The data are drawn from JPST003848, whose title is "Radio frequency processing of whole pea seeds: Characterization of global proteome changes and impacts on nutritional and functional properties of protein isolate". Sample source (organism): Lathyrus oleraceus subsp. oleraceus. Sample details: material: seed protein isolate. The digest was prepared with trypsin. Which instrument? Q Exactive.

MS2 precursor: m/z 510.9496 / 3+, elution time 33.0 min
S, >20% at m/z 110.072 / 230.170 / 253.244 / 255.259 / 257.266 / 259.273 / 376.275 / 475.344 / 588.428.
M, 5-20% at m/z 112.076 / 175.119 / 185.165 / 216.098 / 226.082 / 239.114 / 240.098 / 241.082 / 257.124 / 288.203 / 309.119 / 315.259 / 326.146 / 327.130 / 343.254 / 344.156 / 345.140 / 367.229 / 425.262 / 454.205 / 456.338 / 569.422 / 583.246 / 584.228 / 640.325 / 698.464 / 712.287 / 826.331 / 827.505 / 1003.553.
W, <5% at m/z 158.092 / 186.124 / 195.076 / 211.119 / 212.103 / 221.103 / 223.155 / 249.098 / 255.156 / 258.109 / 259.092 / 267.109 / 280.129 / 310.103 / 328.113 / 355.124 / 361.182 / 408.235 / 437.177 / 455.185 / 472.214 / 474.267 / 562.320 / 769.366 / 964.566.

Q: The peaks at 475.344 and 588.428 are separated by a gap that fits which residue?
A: The residue mass of leucine or isoleucine (L/I) is 113.084, which matches the gap of 113.084.

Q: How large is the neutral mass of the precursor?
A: Multiplying (m/z − 1.00728) by 3 gives a neutral mass of 1529.827 Da.

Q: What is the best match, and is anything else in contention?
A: QQSQEENVIVK(tmt), probability 0.99

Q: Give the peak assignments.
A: y(1) +K(tmt) = 376.275, y(2) +V = 475.344, y(3) +I = 588.428, b(2) +QQ = 257.124, b(3) +S = 344.156, b(4) +Q = 472.214, b(2)-H2O = 239.114, b(2)-NH3 = 240.098, b(3)-H2O = 326.146, b(3)-NH3 = 327.130, b(4)-H2O = 454.205, b(4)-NH3 = 455.185, b(5)-H2O = 583.246, b(5)-NH3 = 584.228, b(6)-H2O = 712.287, b(7)-H2O = 826.331, int SQE = 345.140, intact tag = 230.170

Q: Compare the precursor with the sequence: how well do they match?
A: theoretical_mz=510.9490; error=+1.1 ppm.